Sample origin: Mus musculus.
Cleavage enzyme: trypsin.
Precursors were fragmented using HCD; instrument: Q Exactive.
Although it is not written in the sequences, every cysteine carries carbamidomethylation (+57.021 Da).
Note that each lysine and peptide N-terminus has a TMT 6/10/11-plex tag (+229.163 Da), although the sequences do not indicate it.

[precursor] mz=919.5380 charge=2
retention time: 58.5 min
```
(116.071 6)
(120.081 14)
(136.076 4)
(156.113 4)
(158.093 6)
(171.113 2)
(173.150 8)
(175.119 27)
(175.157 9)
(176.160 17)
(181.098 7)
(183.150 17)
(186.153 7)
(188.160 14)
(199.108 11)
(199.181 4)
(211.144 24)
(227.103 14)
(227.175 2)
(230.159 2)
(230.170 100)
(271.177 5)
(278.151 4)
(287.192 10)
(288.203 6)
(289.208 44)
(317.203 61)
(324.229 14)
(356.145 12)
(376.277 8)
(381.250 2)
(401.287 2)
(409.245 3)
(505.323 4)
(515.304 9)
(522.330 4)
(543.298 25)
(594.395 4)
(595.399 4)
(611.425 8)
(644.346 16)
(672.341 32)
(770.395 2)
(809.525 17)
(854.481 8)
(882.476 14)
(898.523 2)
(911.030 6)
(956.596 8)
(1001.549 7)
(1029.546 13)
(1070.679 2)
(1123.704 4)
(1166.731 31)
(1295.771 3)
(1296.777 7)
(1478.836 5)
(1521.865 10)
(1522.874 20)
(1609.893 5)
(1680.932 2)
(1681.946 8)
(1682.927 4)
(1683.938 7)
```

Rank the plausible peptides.
SPEEPLFPTPLLLR
Posterior probability: 0.99

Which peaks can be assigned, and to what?
* 230.17 = tag ion
* 317.20 = b1
* 289.21 = a1
* 672.34 = b4
* 1166.73 = y10
* 175.12 = y1
* 543.30 = b3
* 211.14 = int PL
* 809.53 = y7
* 183.15 = int PL-CO
* 644.35 = a4
* 227.10 = int PE
* 324.23 = int PLL
* 120.08 = F immonium
* 882.48 = b6
* 1029.55 = b7
* 356.15 = int PEE
* 199.11 = int PT
* 1521.87 = y13
* 515.30 = a3
* 611.43 = y5
* 956.60 = y8
* 854.48 = a6
* 1001.55 = a7
* 181.10 = int PT-H2O
* 911.03 = precursor-NH3^2
* 158.09 = y1-NH3
* 288.20 = y2
* 271.18 = y2-NH3
* 522.33 = int PTPLL
* 594.40 = y5-NH3
* 199.18 = int LL-CO
* 409.25 = int PTPL
* 1295.77 = y11
* 401.29 = y3
* 171.11 = int PT-CO
* 227.18 = int LL